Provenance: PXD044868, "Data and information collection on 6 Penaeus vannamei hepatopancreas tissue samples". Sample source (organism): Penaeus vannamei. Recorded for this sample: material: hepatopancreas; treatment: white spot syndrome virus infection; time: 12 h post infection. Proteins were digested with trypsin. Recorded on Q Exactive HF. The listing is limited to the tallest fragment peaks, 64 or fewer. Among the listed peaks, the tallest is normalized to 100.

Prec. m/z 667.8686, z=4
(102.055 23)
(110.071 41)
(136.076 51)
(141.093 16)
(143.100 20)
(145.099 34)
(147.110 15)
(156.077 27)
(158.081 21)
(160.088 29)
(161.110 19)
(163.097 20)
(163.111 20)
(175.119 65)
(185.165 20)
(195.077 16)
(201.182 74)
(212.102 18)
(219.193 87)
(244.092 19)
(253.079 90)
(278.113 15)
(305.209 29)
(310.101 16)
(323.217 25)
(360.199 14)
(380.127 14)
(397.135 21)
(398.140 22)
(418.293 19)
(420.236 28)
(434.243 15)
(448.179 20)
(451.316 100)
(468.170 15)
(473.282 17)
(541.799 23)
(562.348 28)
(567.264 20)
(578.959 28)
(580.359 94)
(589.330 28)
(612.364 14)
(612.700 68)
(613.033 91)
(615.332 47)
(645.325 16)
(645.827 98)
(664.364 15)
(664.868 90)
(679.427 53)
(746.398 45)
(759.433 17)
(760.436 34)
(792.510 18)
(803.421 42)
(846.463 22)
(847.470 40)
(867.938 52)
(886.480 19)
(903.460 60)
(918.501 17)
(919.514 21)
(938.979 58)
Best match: [+304.2054]-N[+0.9840]DK[+304.2054]DFVYNEAALVEK[+304.2054]
Assignment confidence: near certain
Mods: an iTRAQ 8-plex tag on the N-terminus, deamidation on N1, an iTRAQ 8-plex tag on K3 and an iTRAQ 8-plex tag on K15 | Theoretical neutral mass: 2667.4524 Da | Explained intensity: 37% | Bond coverage: 12 of 14 | From protein: Uncharacterized protein (C7M84_012790, A0A3R7M792) | Residues: 261-275 | Protein's organism: Penaeus vannamei
Fragment matches:
102.055 immonium E
136.076 immonium Y
305.209 intact tag
420.236 b1
451.316 y1
541.799 b4^2
562.348 y2-18
580.359 y2
615.332 b5^2
664.868 b6^2
679.427 y3
746.398 b7^2
792.510 y4
803.421 b8^2
867.938 b9^2
903.460 b10^2
938.979 b11^2